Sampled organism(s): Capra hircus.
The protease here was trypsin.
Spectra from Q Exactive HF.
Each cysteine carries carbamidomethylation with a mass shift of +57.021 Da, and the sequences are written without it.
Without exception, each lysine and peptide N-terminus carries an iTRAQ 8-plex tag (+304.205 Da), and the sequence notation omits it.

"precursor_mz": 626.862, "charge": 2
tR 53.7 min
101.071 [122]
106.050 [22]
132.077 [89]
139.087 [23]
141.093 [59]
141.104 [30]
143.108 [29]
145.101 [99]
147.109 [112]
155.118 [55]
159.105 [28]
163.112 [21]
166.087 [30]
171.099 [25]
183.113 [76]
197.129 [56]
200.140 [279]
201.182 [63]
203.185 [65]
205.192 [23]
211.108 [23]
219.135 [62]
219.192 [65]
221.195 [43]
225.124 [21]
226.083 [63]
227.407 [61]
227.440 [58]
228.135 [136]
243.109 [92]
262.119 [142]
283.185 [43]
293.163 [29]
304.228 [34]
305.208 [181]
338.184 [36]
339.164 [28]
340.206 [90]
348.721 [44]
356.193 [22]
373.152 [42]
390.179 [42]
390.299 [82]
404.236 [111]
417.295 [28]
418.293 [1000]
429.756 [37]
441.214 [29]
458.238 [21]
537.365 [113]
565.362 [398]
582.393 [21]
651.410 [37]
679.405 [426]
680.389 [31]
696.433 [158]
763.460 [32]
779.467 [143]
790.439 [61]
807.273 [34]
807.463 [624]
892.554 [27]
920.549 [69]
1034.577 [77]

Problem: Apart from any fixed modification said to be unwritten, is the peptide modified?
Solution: No, there is none to report.

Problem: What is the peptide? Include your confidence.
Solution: LFNQINIS [99%]

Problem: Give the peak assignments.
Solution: immonium Q = 101.071, y1+ = 106.050, internal IN-CO = 200.140, y2+ = 219.135, internal IN = 228.135, internal NQ = 243.109, internal FN = 262.119, whole tag = 305.208, internal NQI = 356.193, a1+ = 390.299, b1+ = 418.293, a2+ = 537.365, b2+ = 565.362, a3+ = 651.410, b3+ = 679.405, a4+ = 779.467, b4-NH3+ = 790.439, b4+ = 807.463, a5+ = 892.554, b5+ = 920.549, b6+ = 1034.577

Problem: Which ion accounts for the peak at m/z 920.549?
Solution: Identity of m/z 920.549: b5+ - the first 5 residues (LFNQI), charge 1+.

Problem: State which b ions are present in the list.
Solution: b1, b2, b3, b4, b5 and b6.